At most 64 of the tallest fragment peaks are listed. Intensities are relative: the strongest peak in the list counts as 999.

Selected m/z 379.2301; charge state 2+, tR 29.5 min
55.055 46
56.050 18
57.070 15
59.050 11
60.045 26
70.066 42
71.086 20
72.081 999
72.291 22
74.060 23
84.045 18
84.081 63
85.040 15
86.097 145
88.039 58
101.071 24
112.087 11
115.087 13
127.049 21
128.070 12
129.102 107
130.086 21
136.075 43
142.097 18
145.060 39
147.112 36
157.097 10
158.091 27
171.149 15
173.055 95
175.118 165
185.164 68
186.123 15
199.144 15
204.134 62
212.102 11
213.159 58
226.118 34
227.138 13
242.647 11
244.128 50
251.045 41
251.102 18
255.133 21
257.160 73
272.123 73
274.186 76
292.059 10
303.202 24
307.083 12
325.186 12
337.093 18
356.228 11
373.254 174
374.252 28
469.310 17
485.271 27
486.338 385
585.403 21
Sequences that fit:
#1 DGVLVVR (prob. 0.99)
Formula: C33H60N10O10
Theoretical neutral mass: 756.4494 Da
Precursor mass error: -4.9 ppm
Share of listed intensity explained: 76%
Cleavages seen: 5 of 6
Observed mass: 756.446 Da
Order taken from the database: D1-G2
What each peak is:
| m/z | ion |
|---|---|
| 175.118 | y1 |
| 274.186 | y2 |
| 373.254 | y3 |
| 486.338 | y4 |
| 585.403 | y5 |
| 173.055 | b2 |
| 272.123 | b3 |
| 158.091 | y1-NH3 |
| 257.160 | y2-NH3 |
| 356.228 | y3-NH3 |
| 469.310 | y4-NH3 |
| 88.039 | a1 |
| 145.060 | a2 |
| 244.128 | a3 |
| 129.102 | internal GV-CO |
| 157.097 | internal GV |
| 171.149 | internal VV-CO |
| 185.164 | internal VL-CO |
| 199.144 | internal VV |
| 213.159 | internal VL |
| 72.081 | imm(V) |
| 86.097 | imm(L/I) |
| 112.087 | imm(R-NH3) |

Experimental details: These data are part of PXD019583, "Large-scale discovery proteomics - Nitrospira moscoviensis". Sample: Nitrospira moscoviensis. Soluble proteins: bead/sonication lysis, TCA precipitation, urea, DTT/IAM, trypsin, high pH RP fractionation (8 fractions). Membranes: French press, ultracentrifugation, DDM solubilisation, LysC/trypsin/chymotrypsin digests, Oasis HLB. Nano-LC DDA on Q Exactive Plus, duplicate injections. Recorded for this sample: run type: fraction series; strain: M-1; genome: NZ_CP011801.1; material: cells; medium: NOB mineral salts medium with nitrite; setting: membrane bioreactor, steady state; extract: soluble protein fraction, high pH reversed-phase fractionated; fraction: high pH fraction 2. Protease for the digest: trypsin.